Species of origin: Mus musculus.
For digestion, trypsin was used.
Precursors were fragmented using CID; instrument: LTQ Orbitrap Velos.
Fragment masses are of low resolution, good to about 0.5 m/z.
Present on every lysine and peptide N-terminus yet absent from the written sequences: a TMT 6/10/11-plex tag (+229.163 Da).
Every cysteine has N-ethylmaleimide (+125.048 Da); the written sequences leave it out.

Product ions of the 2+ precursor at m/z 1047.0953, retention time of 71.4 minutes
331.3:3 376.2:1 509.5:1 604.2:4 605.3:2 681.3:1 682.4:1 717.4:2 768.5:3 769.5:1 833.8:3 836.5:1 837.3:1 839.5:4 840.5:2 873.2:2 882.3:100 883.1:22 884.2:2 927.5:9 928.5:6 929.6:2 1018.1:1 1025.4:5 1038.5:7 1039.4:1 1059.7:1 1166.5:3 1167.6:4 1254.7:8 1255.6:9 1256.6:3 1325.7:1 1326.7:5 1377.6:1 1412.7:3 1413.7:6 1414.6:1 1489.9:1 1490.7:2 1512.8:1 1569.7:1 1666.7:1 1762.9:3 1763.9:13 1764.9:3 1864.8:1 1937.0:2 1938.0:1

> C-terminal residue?
Lysine [K].

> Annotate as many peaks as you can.
331.3: b1, 376.2: y1, 604.2: y2, 605.3: y2 iso1, 717.4: y3, 768.5: b6, 769.5: b6 iso1, 833.8: y13++, 839.5: b7, 840.5: b7 iso1, 882.3: y14++, 927.5: y5, 928.5: y5 iso1, 1166.5: b10, 1254.7: y8, 1412.7: y10, 1489.9: b13, 1762.9: y14

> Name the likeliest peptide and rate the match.
TPPGVSAPTEPLLCK
Probability: 0.99